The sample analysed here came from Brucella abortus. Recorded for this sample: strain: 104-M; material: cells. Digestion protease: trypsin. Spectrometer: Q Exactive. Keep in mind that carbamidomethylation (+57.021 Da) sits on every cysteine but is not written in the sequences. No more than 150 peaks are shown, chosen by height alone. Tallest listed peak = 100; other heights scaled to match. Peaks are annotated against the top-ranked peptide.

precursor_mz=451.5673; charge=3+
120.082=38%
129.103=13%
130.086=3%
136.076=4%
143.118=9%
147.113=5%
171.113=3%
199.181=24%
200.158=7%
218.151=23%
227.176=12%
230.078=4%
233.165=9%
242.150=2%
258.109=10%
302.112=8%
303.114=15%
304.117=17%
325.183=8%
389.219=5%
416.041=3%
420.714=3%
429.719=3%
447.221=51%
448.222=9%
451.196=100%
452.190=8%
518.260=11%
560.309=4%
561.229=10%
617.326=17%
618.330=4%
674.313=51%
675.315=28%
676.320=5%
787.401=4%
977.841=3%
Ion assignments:
- 447.221: y(5)
- 120.082: imm F
- 218.151: y(2)
- 617.326: y(7)
- 129.103: y(1)-18
- 518.260: b(4)
- 258.109: int. QE
- 233.165: a(2)
- 448.222: y(5) M+1
- 143.118: int. GL-28
- 147.113: y(1)
- 389.219: b(3)
- 560.309: y(6)
- 230.078: int. GGD
- 618.330: y(7) M+1
- 130.086: y(1)-17
- 171.113: int. GL
- 242.150: int. IQ
Leading candidate: FIQEFAGLGGDAK (very strong, 99%)
Monoisotopic mass: 1351.6772 Da | Share of listed intensity explained: 42% | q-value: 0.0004 | Precursor neutral mass: 1351.680 Da | Residues the ladder does not order: F1-Q3, F5-A6, G9-D11